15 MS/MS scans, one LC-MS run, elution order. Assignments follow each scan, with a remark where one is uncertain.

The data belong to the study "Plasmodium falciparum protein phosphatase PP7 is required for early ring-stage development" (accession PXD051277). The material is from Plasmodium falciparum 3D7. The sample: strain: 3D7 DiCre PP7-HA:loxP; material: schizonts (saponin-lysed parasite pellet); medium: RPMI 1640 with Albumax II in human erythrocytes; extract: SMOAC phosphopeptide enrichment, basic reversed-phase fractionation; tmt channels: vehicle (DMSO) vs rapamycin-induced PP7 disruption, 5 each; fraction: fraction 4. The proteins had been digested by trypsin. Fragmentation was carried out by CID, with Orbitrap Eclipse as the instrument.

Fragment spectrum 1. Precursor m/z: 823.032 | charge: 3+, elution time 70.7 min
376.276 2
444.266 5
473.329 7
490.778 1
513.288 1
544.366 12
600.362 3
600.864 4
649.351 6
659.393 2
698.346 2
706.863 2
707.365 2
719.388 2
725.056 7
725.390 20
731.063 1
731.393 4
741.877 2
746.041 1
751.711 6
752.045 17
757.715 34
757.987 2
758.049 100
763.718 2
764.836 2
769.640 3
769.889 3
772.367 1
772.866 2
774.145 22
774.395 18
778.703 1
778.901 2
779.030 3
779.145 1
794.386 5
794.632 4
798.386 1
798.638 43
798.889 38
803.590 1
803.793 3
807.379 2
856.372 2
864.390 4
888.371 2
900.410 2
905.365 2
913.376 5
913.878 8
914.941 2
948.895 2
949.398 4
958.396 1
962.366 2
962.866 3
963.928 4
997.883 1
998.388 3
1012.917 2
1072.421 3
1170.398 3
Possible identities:
  [TMT6plex]-VDS[Phospho]NYS[Phospho]DK[TMT6plex]NS[Phospho]DAPK[TMT6plex] (medium, 75%)
  [TMT6plex]-VDSNY[Phospho]S[Phospho]DK[TMT6plex]NS[Phospho]DAPK[TMT6plex] (very low, 5%)
Positional isomers that this scan does not fully resolve.
Protein match: Uncharacterized protein (PF3D7_0918700, Q8I2W6)
Organism: Plasmodium falciparum
Matched peaks (best match):
544.366 y3+
913.878 b11-H3PO4++ 13C
473.329 y2+
649.351 y7++
913.376 b11-H3PO4++
444.266 b2+
949.398 b12-H3PO4++ 13C
600.864 y7-H3PO4++ 13C
962.866 b11++ 13C
600.362 y7-H3PO4++
998.388 b12++ 13C
1072.421 b7-H3PO4+
1170.398 b7+
376.276 y1+
948.895 b12-H3PO4++
659.393 y4+
962.366 b11++
772.866 b9-H3PO4++ 13C
698.346 y8-NH3++
707.365 y8++ 13C
706.863 y8++
888.371 b5+
772.367 b9-H3PO4++
997.883 b12++
513.288 b3-H3PO4+

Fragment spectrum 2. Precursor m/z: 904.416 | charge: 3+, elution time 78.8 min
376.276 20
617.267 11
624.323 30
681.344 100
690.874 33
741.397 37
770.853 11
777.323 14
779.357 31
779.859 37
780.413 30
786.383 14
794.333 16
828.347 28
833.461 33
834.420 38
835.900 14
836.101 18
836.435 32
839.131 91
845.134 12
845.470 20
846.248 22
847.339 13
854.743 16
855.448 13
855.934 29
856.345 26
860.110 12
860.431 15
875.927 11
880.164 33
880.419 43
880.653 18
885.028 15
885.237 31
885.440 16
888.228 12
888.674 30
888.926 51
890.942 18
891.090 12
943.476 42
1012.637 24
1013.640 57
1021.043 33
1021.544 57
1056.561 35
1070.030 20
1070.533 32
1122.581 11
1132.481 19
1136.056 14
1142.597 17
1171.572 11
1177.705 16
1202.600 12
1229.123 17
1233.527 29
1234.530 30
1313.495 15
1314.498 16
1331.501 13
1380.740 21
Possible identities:
  [TMT6plex]-ETAAS[Phospho]DC[Carbamidomethyl]ADTPNILYVGPHQSR (low, 45%)
  [TMT6plex]-ET[Phospho]AASDC[Carbamidomethyl]ADTPNILYVGPHQSR (low, 45%)
Positional isomers that this scan does not fully resolve.
Protein match: Polyadenylate-binding protein (PF3D7_1224300, Q8I5H4)
Organism: Plasmodium falciparum
Matched peaks (best match):
681.344 y6+
943.476 y8+
741.397 y13++
1056.561 y9+
690.874 y12++
624.323 y5+
1234.530 b10-H3PO4+ 13C
780.413 y7+
1233.527 b10-H3PO4+
1380.740 y12+
1132.481 b9-H3PO4+
1314.498 b10-H2O+ 13C
1313.495 b10-H2O+
786.383 b6-H3PO4+
1331.501 b10+

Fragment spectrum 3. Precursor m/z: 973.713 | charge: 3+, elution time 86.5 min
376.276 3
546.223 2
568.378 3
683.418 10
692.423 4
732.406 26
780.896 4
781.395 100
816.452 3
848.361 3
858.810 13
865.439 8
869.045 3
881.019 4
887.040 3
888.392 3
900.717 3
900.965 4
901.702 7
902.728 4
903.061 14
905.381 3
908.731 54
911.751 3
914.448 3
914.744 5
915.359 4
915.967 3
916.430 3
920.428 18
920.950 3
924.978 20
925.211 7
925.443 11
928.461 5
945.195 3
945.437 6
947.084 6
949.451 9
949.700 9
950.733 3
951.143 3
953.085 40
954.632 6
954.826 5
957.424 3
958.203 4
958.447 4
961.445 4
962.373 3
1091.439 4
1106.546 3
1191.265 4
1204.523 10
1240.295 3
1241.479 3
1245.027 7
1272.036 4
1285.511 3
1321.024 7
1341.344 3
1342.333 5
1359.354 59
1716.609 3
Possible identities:
  [TMT6plex]-NPPHGY[Phospho]DLAC[Carbamidomethyl]TC[Carbamidomethyl]NTS[Phospho]DTGS[Phospho]RAR (very low, 20%)
  [TMT6plex]-NPPHGY[Phospho]DLAC[Carbamidomethyl]TC[Carbamidomethyl]NTSDT[Phospho]GS[Phospho]RAR (very low, 10%)
  [TMT6plex]-NPPHGY[Phospho]DLAC[Carbamidomethyl]TC[Carbamidomethyl]NTS[Phospho]DT[Phospho]GSRAR (very low, 10%)
  [TMT6plex]-NPPHGY[Phospho]DLAC[Carbamidomethyl]TC[Carbamidomethyl]NT[Phospho]SDTGS[Phospho]RAR (very low, 5%)
Positional isomers that this scan does not fully resolve.
Matched peaks (best match):
732.406 b5+
858.810 y14++
915.359 y15++
905.381 b13++
1716.609 y14+
957.424 b6-H2O+
848.361 b12++

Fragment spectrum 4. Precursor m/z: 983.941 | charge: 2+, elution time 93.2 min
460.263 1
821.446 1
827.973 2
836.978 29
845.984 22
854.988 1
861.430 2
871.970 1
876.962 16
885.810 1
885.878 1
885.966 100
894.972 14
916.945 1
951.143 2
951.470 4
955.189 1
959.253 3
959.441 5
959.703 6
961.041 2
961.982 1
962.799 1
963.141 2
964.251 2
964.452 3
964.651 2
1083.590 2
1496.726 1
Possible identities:
  [TMT6plex]-TES[Phospho]VK[TMT6plex]S[Phospho]FVS[Phospho]RE (medium, 70%)
Matched peaks:
861.430 b10-H3PO4++
1083.590 b5+
1496.726 b8+
460.263 b2+

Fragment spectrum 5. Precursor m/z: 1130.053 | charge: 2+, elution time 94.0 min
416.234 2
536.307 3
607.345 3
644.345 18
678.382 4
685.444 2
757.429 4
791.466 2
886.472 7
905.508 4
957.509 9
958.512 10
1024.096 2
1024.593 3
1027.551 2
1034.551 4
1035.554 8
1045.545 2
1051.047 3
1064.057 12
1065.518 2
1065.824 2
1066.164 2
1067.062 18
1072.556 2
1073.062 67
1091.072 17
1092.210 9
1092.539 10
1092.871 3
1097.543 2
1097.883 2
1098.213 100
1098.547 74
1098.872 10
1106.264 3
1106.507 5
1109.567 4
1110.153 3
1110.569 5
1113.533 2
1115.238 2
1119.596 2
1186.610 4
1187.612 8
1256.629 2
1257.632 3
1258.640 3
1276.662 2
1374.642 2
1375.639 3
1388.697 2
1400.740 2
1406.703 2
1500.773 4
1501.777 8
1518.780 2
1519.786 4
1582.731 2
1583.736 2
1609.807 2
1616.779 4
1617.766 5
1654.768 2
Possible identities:
  [TMT6plex]-GELDIEAS[Phospho]TENIAAC[Carbamidomethyl]K[TMT6plex] (medium, 65%)
  [TMT6plex]-GELDIEAST[Phospho]ENIAAC[Carbamidomethyl]K[TMT6plex] (very low, 25%)
Positional isomers that this scan does not fully resolve.
Protein match: Glideosome associated protein with multiple membrane spans 1 (PF3D7_1323700, Q8IE80)
Organism: Plasmodium falciparum
Matched peaks (best match):
644.345 b4+
958.512 b7+ 13C
957.509 b7+
886.472 b6+
1106.507 b8-H2O+
1034.551 y7+
678.382 y4+
905.508 y6+
757.429 b5+
1258.640 b10-H3PO4+ 13C2
1257.632 b10-H3PO4+ 13C
536.307 y2+
607.345 y3+
416.234 b2+
1256.629 b10-H3PO4+
791.466 y5+

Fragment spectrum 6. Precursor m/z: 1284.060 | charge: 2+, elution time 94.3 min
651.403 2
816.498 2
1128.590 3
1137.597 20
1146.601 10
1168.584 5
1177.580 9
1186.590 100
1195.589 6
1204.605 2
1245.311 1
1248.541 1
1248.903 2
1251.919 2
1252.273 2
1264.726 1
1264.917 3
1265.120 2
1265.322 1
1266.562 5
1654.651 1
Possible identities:
  [TMT6plex]-NK[TMT6plex]DYS[Phospho]SAS[Phospho]ES[Phospho]NFYK[TMT6plex] (very low, 10%)
  [TMT6plex]-NK[TMT6plex]DYS[Phospho]S[Phospho]ASES[Phospho]NFYK[TMT6plex] (very low, 10%)
  [TMT6plex]-NK[TMT6plex]DYSS[Phospho]AS[Phospho]ES[Phospho]NFYK[TMT6plex] (very low, 10%)
  [TMT6plex]-NK[TMT6plex]DYS[Phospho]S[Phospho]AS[Phospho]ESNFYK[TMT6plex] (very low, 10%)
Positional isomers that this scan does not fully resolve.
Matched peaks (best match):
816.498 b3+

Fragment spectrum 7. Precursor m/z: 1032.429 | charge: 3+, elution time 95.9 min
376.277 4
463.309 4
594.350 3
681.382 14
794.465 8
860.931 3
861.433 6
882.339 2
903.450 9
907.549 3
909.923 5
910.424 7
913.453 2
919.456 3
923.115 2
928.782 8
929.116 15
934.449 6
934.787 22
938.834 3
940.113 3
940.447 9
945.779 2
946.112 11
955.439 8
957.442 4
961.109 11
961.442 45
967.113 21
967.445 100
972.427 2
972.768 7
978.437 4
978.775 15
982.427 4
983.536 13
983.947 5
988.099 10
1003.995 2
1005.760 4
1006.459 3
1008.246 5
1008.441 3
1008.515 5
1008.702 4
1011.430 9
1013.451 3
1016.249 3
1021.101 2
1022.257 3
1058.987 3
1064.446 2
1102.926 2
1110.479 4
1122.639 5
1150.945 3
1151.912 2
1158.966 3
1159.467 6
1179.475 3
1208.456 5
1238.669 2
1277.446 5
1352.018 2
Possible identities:
  [TMT6plex]-M[Oxidation]S[Phospho]SNHS[Phospho]IDS[Phospho]YNHDTNLISMSK[TMT6plex] (low, 45%)
  [TMT6plex]-M[Oxidation]SS[Phospho]NHS[Phospho]IDS[Phospho]YNHDTNLISMSK[TMT6plex] (low, 40%)
  [TMT6plex]-M[Oxidation]S[Phospho]S[Phospho]NHSIDS[Phospho]YNHDTNLISMSK[TMT6plex] (very low, 5%)
Positional isomers that this scan does not fully resolve.
Protein match: Regulator of nonsense transcripts 1, putative (PF3D7_1005500, A0A143ZY29)
Organism: Plasmodium falciparum
Matched peaks (best match):
681.382 y4+
794.465 y5+
910.424 y13++ 13C
1159.467 b17-H3PO4++ 13C
861.433 y13-H3PO4++ 13C
1277.446 b8+
1122.639 y8+
909.923 y13++
376.277 y1+
463.309 y2+
1179.475 b8-H3PO4+
907.549 y6+
594.350 y3+
860.931 y13-H3PO4++
1158.966 b17-H3PO4++
882.339 b5+
1064.446 b7-H3PO4+

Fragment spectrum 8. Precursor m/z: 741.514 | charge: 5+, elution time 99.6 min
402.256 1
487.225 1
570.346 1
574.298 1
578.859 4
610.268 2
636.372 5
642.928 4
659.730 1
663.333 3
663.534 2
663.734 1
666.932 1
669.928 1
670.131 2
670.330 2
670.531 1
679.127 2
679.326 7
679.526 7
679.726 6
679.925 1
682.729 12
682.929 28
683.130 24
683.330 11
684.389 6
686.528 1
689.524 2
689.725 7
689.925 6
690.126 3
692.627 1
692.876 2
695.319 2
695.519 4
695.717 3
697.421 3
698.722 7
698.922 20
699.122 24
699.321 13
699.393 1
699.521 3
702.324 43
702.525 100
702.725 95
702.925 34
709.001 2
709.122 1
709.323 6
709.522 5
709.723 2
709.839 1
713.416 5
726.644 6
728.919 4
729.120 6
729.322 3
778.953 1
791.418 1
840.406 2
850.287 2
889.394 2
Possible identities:
  [TMT6plex]-K[TMT6plex]NILNDDGS[Phospho]S[Phospho]DGNDT[Phospho]DVHS[Phospho]M[Oxidation]FDRK[TMT6plex] (low, 50%)
Matched peaks:
636.372 b7++
578.859 b6++
642.928 y13+++
889.394 b11++
840.406 b11-H3PO4++
574.298 y7-H3PO4++
487.225 y9+++
570.346 b6-NH3++
699.393 b9-H3PO4++

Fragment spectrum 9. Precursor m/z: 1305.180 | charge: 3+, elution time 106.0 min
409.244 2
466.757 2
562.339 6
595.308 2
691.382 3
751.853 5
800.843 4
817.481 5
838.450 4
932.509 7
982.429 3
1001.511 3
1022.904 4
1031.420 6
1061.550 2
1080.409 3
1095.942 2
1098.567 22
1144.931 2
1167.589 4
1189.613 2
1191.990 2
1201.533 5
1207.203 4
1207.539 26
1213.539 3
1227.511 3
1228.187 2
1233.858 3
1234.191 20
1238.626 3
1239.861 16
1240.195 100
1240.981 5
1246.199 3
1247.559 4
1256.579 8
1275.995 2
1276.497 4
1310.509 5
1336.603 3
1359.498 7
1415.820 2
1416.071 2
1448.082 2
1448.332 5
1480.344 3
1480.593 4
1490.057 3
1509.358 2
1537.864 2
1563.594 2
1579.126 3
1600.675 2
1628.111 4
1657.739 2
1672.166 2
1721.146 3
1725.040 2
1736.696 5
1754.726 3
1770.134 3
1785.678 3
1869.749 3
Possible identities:
  [TMT6plex]-DK[TMT6plex]DDEQS[Phospho]EDS[Phospho]NYDEC[Carbamidomethyl]EAS[Phospho]PYFEGEK[TMT6plex] (fairly high, 95%)
Modified residues: a TMT 6/10/11-plex tag on the N-terminus, a TMT 6/10/11-plex tag on K2, phosphorylation on S7, phosphorylation on S10, carbamidomethylation on C15, phosphorylation on S18 and a TMT 6/10/11-plex tag on K25
Monoisotopic mass: 3912.5132 Da
Backbone bonds with an ion: 14 of 24
Protein match: EF-hand calcium-binding domain-containing protein, putative (PF3D7_1025000, Q8IJF4)
Organism: Plasmodium falciparum
Matched peaks:
1098.567 y7+
1359.498 b18-H3PO4++
932.509 b4+
1031.420 b13-H3PO4++
562.339 y3+
1736.696 y12-H2O+
751.853 b9-H3PO4++
817.481 b3+
838.450 y5+
800.843 b9++
1247.559 y8-H2O+
1276.497 b17-H3PO4++ 13C
1167.589 y8-H3PO4+
1022.904 b12++
1080.409 b13++
1238.626 y9-H3PO4+
691.382 y4+
1754.726 y12+
1869.749 y13+
1336.603 y9+
1001.511 y6+
466.757 b4++
1095.942 b14-H3PO4++
1600.675 b9+
1275.995 b17-H3PO4++
1144.931 b14++
1189.613 b6+
409.244 b3++
595.308 b6++
1061.550 b5+

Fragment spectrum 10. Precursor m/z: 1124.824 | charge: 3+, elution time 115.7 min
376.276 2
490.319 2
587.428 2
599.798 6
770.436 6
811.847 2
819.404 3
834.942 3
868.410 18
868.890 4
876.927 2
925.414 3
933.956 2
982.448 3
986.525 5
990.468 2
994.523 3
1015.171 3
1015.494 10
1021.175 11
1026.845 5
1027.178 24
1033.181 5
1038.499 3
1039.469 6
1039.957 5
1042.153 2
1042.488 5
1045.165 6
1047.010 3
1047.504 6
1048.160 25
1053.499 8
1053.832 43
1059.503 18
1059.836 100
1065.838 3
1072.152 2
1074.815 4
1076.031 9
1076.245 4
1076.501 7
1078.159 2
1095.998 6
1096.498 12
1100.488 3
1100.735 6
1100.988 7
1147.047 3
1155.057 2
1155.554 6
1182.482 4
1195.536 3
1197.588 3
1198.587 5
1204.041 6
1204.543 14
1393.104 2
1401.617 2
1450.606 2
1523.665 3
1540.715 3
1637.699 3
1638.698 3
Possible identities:
  [TMT6plex]-K[TMT6plex]NTS[Phospho]NDS[Phospho]EQINNNLS[Phospho]FPNS[Phospho]NK[TMT6plex] (low, 60%)
  [TMT6plex]-K[TMT6plex]NT[Phospho]SNDS[Phospho]EQINNNLS[Phospho]FPNS[Phospho]NK[TMT6plex] (low, 40%)
Positional isomers that this scan does not fully resolve.
Protein match: Uncharacterized protein (PF3D7_0822900, Q8IB63)
Organism: Plasmodium falciparum
Matched peaks (best match):
868.410 y5+
1204.543 b16-H3PO4++ 13C
1096.498 b14++ 13C
1015.494 y6+
1204.041 b16-H3PO4++
1047.504 b14-H3PO4++ 13C
770.436 y5-H3PO4+
1095.998 b14++
599.798 b6++
1198.587 b6+
1182.482 y7+
925.414 b11++
1638.698 y11+ 13C
1637.699 y11+
1047.010 b14-H3PO4++
819.404 b10-H3PO4++
1523.665 y10+
1197.588 y8-H3PO4+
990.468 b13-H3PO4++
490.319 y2+
376.276 y1+
811.847 b9++
1393.104 b19-H3PO4++
587.428 b1+

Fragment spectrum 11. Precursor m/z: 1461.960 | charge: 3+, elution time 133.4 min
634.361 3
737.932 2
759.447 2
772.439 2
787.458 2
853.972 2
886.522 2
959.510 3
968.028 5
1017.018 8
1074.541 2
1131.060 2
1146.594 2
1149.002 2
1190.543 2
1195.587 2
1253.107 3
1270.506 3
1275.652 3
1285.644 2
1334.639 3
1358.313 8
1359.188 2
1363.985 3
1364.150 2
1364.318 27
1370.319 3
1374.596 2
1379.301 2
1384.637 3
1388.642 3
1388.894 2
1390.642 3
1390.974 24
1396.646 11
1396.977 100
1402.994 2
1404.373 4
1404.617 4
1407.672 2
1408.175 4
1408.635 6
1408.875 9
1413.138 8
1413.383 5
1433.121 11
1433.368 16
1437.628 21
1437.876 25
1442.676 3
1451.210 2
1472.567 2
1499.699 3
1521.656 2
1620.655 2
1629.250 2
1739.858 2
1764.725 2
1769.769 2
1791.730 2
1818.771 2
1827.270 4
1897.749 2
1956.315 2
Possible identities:
  [TMT6plex]-SSLLETK[TMT6plex]QES[Phospho]YLDNNENYFS[Phospho]DEES[Phospho]NDEEK[TMT6plex] (medium, 75%)
  [TMT6plex]-SSLLET[Phospho]K[TMT6plex]QESYLDNNENYFS[Phospho]DEES[Phospho]NDEEK[TMT6plex] (very low, 10%)
Positional isomers that this scan does not fully resolve.
Protein match: Putative rRNA methyltransferase (PF3D7_1354300, Q8IDF8)
Organism: Plasmodium falciparum
Matched peaks (best match):
1017.018 b13++
968.028 b13-H3PO4++
1408.175 b19++ 13C
1270.506 y8-H2O+
634.361 y3+
1499.699 b21-H3PO4++
959.510 b12++
737.932 b9++
759.447 b5+
853.972 b11-H3PO4++
1195.587 b16++
1407.672 b19++
1146.594 b16-H3PO4++
1472.567 y10-H3PO4+
1190.543 y8-H3PO4+
772.439 b10-H3PO4++
1131.060 b15++

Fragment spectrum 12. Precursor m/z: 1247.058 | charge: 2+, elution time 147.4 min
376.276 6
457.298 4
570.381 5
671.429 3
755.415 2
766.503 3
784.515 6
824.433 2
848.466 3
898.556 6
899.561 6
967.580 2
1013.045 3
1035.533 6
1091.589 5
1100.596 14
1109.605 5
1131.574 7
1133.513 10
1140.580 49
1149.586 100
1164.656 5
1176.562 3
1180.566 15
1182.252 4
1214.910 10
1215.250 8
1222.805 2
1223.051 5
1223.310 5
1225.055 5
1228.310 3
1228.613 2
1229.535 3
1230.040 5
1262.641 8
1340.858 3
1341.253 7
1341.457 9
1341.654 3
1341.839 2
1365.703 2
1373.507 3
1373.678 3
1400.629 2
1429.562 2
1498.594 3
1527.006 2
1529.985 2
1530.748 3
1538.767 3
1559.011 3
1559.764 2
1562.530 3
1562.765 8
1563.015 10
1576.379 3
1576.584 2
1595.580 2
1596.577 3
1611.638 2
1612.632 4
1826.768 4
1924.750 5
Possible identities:
  [TMT6plex]-NILTINS[Phospho]NT[Phospho]PNS[Phospho]TYDK[TMT6plex] (fairly high, 95%)
Modified residues: a TMT 6/10/11-plex tag on the N-terminus, phosphorylation on S7, phosphorylation on T9, phosphorylation on S12 and a TMT 6/10/11-plex tag on K16
Monoisotopic mass: 2492.1044 Da
Backbone bonds with an ion: 8 of 15
Protein match: SAP domain-containing protein, putative (PF3D7_0912500, C0H535)
Organism: Plasmodium falciparum
Matched peaks:
1133.513 y7+
1262.641 b9-H3PO4+
784.515 b5+
376.276 y1+
1035.533 y7-H3PO4+
899.561 b6+ 13C
898.556 b6+
570.381 b3+
1612.632 y11-H3PO4+ 13C
457.298 b2+
766.503 b5-H2O+
671.429 b4+
967.580 b7-H3PO4+
824.433 y5-H3PO4+
1611.638 y11-H3PO4+
755.415 y4+

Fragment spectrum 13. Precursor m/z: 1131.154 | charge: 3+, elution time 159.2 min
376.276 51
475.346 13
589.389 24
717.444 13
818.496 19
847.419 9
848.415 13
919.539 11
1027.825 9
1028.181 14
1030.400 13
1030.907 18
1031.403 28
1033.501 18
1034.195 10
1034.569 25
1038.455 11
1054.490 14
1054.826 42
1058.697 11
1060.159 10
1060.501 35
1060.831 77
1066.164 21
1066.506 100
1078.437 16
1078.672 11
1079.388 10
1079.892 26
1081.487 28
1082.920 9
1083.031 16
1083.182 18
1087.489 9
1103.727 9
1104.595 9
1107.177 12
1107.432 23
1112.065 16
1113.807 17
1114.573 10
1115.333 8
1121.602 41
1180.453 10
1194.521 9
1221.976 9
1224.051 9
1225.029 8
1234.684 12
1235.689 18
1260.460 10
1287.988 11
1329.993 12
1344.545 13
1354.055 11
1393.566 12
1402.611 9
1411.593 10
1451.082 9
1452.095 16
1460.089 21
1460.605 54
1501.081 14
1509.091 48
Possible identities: no peptide assigned

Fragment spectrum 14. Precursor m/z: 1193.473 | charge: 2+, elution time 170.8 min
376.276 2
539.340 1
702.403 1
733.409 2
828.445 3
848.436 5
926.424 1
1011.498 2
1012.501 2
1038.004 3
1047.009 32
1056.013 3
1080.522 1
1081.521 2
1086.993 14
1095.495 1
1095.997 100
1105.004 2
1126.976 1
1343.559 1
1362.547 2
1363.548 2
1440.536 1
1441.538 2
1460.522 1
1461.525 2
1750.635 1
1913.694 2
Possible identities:
  [TMT6plex]-NLFEDYS[Phospho]S[Phospho]DGS[Phospho]YYK[TMT6plex] (fairly high, 90%)
Modified residues: a TMT 6/10/11-plex tag on the N-terminus, phosphorylation on S7, phosphorylation on S8, phosphorylation on S11 and a TMT 6/10/11-plex tag on K14
Monoisotopic mass: 2384.9298 Da
Backbone bonds with an ion: 7 of 13
Protein match: Uncharacterized protein (PF3D7_0825000, C0H4X7)
Organism: Plasmodium falciparum
Matched peaks:
848.436 b5+
828.445 y5-H3PO4+
1461.525 b9+ 13C
733.409 b4+
1012.501 b6+ 13C
1363.548 b9-H3PO4+ 13C
1011.498 b6+
376.276 y1+
1362.547 b9-H3PO4+
926.424 y5+
1460.522 b9+
702.403 y3+
1440.536 y9-H3PO4+
1080.522 b7-H3PO4+
539.340 y2+

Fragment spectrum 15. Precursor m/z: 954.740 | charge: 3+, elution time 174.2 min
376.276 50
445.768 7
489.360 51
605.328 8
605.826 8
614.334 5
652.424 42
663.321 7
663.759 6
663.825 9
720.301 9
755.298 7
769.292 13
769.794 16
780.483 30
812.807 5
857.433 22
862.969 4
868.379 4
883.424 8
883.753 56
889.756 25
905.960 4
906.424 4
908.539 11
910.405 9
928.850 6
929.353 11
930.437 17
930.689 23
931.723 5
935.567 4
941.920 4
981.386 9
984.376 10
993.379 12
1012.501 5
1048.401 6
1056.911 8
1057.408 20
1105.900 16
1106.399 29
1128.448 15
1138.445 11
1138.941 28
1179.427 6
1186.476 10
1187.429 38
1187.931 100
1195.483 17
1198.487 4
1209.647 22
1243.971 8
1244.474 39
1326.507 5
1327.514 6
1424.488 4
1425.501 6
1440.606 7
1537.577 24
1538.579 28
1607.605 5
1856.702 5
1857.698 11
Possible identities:
  [TMT6plex]-Y[Phospho]YSEEFS[Phospho]EISS[Phospho]YQQYLK[TMT6plex] (fairly high, 95%)
Modified residues: a TMT 6/10/11-plex tag on the N-terminus, phosphorylation on Y1, phosphorylation on S7, phosphorylation on S11 and a TMT 6/10/11-plex tag on K17
Monoisotopic mass: 2861.1933 Da
Backbone bonds with an ion: 9 of 16
Protein match: Major facilitator superfamily domain-containing protein, putative (PF3D7_1440800, Q8IL62)
Organism: Plasmodium falciparum
Matched peaks:
489.360 y2+
376.276 y1+
652.424 y3+
780.483 y4+
1538.579 b9+ 13C
1537.577 b9+
1128.448 b6+
908.539 y5+
1857.698 b12-H3PO4+ 13C
663.825 y8++ 13C
981.386 b5+
663.321 y8++
1327.514 b8-H3PO4+ 13C
1425.501 b8+ 13C
1856.702 b12-H3PO4+
1326.507 b8-H3PO4+
614.334 y8-H3PO4++
1424.488 b8+